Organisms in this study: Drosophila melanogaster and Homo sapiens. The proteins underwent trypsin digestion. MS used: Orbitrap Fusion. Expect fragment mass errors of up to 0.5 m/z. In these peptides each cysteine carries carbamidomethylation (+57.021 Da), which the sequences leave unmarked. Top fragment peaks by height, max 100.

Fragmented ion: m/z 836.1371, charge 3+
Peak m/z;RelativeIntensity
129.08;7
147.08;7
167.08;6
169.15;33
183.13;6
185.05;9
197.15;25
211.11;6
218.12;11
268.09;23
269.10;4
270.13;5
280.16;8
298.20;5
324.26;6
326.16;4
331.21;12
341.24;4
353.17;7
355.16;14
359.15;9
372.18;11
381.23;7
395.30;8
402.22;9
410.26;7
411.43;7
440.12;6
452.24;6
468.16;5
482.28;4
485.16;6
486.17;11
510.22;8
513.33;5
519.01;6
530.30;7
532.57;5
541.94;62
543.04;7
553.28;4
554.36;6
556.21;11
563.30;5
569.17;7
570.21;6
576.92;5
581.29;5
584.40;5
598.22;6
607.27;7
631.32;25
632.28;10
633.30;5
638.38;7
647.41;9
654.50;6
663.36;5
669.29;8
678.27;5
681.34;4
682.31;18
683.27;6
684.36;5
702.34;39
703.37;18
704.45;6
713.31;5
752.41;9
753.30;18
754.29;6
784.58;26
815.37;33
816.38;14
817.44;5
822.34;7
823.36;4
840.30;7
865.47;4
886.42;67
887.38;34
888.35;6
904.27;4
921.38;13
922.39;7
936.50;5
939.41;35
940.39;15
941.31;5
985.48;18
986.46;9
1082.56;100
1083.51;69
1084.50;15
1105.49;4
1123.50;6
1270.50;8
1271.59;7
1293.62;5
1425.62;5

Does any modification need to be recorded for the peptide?
None.

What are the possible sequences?
DKDPLLASVPSIGMPVALATQALAK (firm, 99%)

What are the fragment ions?
y11 1082.56 | y11 13C 1083.51 | y9 886.42 | y11++ 541.94 | y7 702.34 | b9 939.41 | y9 13C 887.38 | y8 815.37 | y16++ 784.58 | y6 631.32 | b6 682.31 | b7 753.30 | y7 13C 703.37 | y10 985.48 | b9 13C 940.39 | y8 13C 816.38 | b9-H2O 921.38 | y3 331.21 | y2 218.12 | y6 13C 632.28 | b15-H2O++ 752.41 | b3 359.15 | y4 402.22 | b13++ 647.41 | y10 13C 986.46 | y13 1270.50 | y5 530.30 | y12++ 607.27 | y1 147.08 | b8 840.30 | b8-H2O 822.34 | y13 13C 1271.59 | b5 569.17 | b7 13C 754.29 | b11 1123.50 | b13 1293.62 | b11-H2O 1105.49

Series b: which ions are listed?
b3, b5, b6, b7, b8, b9, b11 and b13.

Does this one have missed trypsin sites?
Missed cleavage count: 1; located after K2.

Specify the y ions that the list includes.
y1, y2, y3, y4, y5, y6, y7, y8, y9, y10, y11, y12, y13 and y16.